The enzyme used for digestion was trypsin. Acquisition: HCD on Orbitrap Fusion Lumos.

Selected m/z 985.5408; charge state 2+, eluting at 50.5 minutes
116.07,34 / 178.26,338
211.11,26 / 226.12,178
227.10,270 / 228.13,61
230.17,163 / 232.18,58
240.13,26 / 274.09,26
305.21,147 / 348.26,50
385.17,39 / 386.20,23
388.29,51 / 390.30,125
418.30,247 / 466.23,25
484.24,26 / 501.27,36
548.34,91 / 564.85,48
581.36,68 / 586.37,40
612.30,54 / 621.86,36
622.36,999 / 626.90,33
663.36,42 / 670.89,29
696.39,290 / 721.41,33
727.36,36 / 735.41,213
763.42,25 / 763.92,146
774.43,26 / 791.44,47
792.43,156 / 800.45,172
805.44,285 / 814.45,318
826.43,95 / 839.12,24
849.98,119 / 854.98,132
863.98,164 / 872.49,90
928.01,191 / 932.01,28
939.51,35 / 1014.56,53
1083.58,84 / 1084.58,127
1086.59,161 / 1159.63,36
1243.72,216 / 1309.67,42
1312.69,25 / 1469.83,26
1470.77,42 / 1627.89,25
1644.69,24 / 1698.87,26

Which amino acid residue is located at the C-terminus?
Proline, written P.

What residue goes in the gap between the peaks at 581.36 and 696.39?
A residue mass of 115.03, that of aspartate (D), matches the observed gap of 115.03.

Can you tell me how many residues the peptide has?
Number of residues: 12.

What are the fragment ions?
[(116.07, "y1"), (226.12, "y2-H2O"), (227.10, "y2-NH3"), (228.13, "internal-VQ"), (305.21, "cleaved tag"), (385.17, "internal-PEGT"), (386.20, "internal-GTVQ"), (390.30, "a1"), (418.30, "b1"), (484.24, "y5-NH3"), (501.27, "y5"), (548.34, "internal-DK(tmtpro)"), (581.36, "b2"), (612.30, "y6-H2O"), (663.36, "internal-DK(tmtpro)D"), (670.89, "b6++"), (696.39, "b3"), (727.36, "y7"), (735.41, "b7++"), (763.92, "b8++"), (774.43, "internal-K(tmtpro)DPE"), (805.44, "b9-H2O++"), (814.45, "b9++"), (826.43, "internal-YDK(tmtpro)D"), (854.98, "b10-H2O++"), (863.98, "b10++"), (928.01, "b11++"), (1243.72, "b5"), (1627.89, "b9")]

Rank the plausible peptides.
1) (tmtpro)-IYDK(tmtpro)DPEGTVQP, probability 0.99

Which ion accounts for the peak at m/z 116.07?
The ion observed at m/z 116.07 is y1. It represents the last residue (P), charge 1+.

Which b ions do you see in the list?
b1, b2, b3, b5, b6, b7, b8, b9, b10 and b11.

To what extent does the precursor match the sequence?
That is an error of +0.9 ppm, since the calculated m/z is 985.5400.

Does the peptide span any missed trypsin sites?
Missed cleavages: 1; C-terminal to K4.